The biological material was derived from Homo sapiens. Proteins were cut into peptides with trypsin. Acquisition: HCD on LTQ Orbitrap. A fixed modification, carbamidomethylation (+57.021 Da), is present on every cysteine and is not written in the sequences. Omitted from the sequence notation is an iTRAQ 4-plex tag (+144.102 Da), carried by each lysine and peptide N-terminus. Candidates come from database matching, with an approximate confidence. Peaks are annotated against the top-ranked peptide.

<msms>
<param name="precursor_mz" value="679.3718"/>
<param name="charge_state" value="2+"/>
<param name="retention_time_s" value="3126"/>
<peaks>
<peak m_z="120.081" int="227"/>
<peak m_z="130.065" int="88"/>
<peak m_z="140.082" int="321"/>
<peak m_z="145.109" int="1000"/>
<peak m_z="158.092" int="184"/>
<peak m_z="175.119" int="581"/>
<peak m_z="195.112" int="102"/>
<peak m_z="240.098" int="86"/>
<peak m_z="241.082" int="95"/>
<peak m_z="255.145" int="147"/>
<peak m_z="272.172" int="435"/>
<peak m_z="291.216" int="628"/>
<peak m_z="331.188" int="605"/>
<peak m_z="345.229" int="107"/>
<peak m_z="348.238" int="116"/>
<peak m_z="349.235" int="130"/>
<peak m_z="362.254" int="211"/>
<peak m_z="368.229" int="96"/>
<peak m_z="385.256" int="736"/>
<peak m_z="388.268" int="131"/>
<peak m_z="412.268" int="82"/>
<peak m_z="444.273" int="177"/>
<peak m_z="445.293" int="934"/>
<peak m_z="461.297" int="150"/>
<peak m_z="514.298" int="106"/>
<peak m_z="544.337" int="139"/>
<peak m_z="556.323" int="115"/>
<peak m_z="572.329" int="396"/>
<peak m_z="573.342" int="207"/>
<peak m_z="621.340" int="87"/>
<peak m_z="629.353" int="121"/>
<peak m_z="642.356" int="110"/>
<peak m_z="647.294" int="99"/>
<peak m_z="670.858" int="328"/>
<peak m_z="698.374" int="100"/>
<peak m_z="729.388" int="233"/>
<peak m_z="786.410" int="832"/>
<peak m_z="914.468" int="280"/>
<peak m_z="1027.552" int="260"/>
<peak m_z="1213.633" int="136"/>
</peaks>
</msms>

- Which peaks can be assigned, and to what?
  {"whole tag": 145.11, "y7": 786.41, "y3": 385.26, "b1": 331.19, "y1": 175.12, "y2": 272.17, "b3": 572.33, "prec-NH3++": 670.86, "y8": 914.47, "y9": 1027.55, "y6": 729.39, "y1-NH3": 158.09, "b2": 444.27, "y2-NH3": 255.15, "a3": 544.34, "b4": 629.35, "y5": 642.36, "y4": 514.30, "b5-H2O": 698.37, "y3-NH3": 368.23}

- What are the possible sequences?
  WLQGSQELPR (prob. 99%)

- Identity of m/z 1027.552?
  The peak at m/z 1027.552 belongs to y9, i.e. the last 9 residues (LQGSQELPR), charge 1+.

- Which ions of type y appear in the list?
  y1, y2, y3, y4, y5, y6, y7, y8 and y9.